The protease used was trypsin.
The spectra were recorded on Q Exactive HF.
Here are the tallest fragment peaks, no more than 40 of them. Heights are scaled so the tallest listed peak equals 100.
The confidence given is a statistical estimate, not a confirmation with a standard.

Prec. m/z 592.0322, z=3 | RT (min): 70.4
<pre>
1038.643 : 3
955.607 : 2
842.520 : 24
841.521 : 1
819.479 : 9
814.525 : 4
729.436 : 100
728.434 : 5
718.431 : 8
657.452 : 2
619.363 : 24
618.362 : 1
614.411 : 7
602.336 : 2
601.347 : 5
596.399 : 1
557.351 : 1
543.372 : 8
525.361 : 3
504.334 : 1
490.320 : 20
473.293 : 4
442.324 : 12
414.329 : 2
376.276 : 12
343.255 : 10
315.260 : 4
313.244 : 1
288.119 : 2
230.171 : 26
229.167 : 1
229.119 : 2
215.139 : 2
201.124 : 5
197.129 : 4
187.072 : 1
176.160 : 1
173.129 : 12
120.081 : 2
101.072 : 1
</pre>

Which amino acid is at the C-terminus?
Lysine (K)

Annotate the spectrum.
y1 376.28, y2 490.32, y3 619.36, y4 718.43, y5 819.48, b1 343.26, b2 442.32, b3 543.37, b4 614.41, b5 729.44, b6 842.52, b7 955.61, y2-17 473.29, y3-18 601.35, y3-17 602.34, b3-18 525.36, b4-18 596.40, b8-18 1038.64, a1 315.26, a2 414.33, a6 814.53, int. VT-28 173.13, int. AD 187.07, int. IT-18 197.13, int. VT 201.12, int. IT 215.14, int. DI 229.12, int. TAD 288.12, intact tag 230.17

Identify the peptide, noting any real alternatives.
{"[TMT6plex]-LVTADIITVENK[TMT6plex]": "99%"}